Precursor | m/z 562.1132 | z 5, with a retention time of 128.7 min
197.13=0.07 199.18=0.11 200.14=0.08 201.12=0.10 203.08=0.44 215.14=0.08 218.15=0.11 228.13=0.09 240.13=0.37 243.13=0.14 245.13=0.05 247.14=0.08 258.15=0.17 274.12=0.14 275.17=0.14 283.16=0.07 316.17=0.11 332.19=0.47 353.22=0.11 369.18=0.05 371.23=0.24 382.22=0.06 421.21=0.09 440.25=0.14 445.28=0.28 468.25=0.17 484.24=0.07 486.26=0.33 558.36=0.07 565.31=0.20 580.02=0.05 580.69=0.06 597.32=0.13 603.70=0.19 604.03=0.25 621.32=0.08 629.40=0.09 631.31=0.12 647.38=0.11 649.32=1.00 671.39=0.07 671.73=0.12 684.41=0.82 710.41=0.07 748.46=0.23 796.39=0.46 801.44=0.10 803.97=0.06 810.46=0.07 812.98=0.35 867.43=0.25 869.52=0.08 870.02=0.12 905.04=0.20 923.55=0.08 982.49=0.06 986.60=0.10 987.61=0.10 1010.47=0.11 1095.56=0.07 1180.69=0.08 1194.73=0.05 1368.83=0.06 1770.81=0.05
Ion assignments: y2 +AK (218.15), y3 +G (275.17), y4 +G (332.19), y5 +L (445.28), y6 +I (558.36), y7 +A (629.40), y10 +PFL (986.60), y13^2 +PQR (684.41), y14^2 +K (748.46), y15^2 +E (812.98), y16^2 +L (869.52), y16^3 (580.02), y17^2 +A (905.04), y17^3 (603.70), y18^3 +M (647.38), b2 +KE (258.15), b3 +L (371.23), b4 +D (486.26), b5 +Y (649.32), b6 +F (796.39), b7 +A (867.43), y2-H2O (200.14), y2-NH3 (201.12), y15-H2O^2 (803.97), b2-H2O (240.13), b3-H2O (353.22), b4-H2O (468.25), b5-H2O (631.31), a5 (621.32), int AM (203.08), int EL-CO (215.14), int LGG (228.13), int EL (243.13), int PF (245.13), int AMA (274.12), int MAL (316.17), int PQR (382.22), y17^3 13C (604.03), y16^2 13C (870.02), y10 13C (987.61)
First choice: KELDYFAMALEKPQRPFLAILGGAK
Est. probability: 98%
Modified residues: none
Backbone bonds with an ion: 18 of 24
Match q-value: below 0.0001
Observed mass: 2805.530 Da
Stretches of unproven order: K1-E2, P13-R15, P16-L18, A24-K25

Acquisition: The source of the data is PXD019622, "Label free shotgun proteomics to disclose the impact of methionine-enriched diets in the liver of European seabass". Taxon: Dicentrarchus labrax. The sample: material: liver; time: 85 days of feeding. Protein digestion was performed with trypsin. MS/MS acquired on Q Exactive.